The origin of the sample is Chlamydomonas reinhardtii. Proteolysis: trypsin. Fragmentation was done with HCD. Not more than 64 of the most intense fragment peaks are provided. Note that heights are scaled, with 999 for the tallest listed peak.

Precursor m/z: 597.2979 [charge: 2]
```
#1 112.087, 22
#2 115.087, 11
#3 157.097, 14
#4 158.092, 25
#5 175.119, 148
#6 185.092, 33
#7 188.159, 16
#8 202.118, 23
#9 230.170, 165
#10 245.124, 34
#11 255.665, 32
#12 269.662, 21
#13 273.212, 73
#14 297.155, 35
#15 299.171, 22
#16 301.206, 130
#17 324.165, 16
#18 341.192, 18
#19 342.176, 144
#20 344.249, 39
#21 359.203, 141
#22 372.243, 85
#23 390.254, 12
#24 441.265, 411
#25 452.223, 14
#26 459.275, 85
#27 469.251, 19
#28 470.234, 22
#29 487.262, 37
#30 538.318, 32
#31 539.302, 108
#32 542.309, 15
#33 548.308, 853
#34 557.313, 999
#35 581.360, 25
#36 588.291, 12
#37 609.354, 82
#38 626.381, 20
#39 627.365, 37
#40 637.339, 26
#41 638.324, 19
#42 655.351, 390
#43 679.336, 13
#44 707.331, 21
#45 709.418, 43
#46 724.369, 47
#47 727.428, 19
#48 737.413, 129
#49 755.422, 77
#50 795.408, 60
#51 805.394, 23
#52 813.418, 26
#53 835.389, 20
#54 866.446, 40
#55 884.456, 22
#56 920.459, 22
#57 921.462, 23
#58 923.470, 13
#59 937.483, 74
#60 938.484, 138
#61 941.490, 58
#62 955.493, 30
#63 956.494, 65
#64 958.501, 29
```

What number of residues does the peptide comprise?
9 residues.

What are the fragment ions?
175.12: y1+
359.20: y3+
487.26: y4+
655.35: y6+
301.21: b1+
372.24: b2+
707.33: b5+
835.39: b6+
158.09: y1-NH3+
245.12: y2-NH3+
341.19: y3-H2O+
342.18: y3-NH3+
469.25: y4-H2O+
470.23: y4-NH3+
637.34: y6-H2O+
638.32: y6-NH3+
724.37: y7-H3PO4+
795.41: y8-H3PO4+
441.27: b3-H3PO4+
538.32: b4-H3PO4+
609.35: b5-H3PO4+
737.41: b6-H3PO4+
273.21: a1+
344.25: a2+
679.34: a5+
548.31: precursor-H3PO4++
588.29: precursor-H2O++
157.10: internal PS-CO
185.09: internal PS
297.16: internal PAQ
112.09: Imm-R-NH3
230.17: whole tag

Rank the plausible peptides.
(+229.16)-AAS(+79.97)PAQPSR, probability 99%

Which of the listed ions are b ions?
b1, b2, b5 and b6.

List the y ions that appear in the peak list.
y1, y3, y4 and y6.